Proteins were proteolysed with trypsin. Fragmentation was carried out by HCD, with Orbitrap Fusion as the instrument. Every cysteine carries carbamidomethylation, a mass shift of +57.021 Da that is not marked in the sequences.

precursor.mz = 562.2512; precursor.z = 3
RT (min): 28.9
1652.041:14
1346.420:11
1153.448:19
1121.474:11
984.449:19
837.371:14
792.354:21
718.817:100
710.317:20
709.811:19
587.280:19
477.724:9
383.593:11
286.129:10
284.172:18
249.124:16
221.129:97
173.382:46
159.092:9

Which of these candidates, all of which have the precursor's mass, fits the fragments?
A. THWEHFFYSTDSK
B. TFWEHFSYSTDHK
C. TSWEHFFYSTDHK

B fits best. The b and y ion matches total 1 for A, 7 for B and 3 for C.

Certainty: 0.99
Explained peaks:
718.817	y11 2+
221.129	a2
792.354	y12 2+
710.317	y11-H2O 2+ isotope
984.449	y8
709.811	y11-H2O 2+
587.280	y5
284.172	y2
249.124	b2
837.371	y7
159.092	imm(W)